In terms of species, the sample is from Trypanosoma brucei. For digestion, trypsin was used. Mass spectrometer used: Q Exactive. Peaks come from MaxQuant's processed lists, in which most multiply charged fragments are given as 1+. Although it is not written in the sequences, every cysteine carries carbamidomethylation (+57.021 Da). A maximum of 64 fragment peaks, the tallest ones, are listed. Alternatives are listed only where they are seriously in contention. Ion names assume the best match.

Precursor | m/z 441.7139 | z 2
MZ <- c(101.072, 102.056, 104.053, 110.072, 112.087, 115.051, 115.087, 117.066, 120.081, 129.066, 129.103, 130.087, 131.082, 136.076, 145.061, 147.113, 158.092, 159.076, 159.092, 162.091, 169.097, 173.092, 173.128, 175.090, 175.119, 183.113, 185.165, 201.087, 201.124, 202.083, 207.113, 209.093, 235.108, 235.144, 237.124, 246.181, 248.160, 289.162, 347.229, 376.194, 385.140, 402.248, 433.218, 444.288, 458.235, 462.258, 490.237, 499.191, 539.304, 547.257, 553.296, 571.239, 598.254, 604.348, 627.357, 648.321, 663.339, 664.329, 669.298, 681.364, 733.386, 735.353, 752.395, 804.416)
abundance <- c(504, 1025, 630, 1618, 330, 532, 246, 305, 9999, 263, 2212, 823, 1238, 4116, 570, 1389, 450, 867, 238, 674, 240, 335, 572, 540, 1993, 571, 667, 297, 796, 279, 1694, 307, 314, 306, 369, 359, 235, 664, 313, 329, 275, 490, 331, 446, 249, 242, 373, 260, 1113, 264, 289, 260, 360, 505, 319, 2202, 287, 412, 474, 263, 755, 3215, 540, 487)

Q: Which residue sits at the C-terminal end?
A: It is lysine (K).

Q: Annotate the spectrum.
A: 147.113 y(1) +K, 246.181 y(2) +V, 347.229 y(3) +T, 462.258 y(4) +D, 648.321 y(6) +GE, 735.353 y(7) +S, 235.108 b(2) +FS, 129.103 y(1)-H2O, 130.087 y(1)-NH3, 207.113 a(2), 102.056 E immonium, 120.081 F immonium

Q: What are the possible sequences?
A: {"FSGEDTVK": "99%"}

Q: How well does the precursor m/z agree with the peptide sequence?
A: The deviation from the calculated m/z of 441.7138 is +0.2 ppm.

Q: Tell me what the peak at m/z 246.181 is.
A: The ion at m/z 246.181 is y(2), corresponding to the last 2 residues (VK), charge 1+.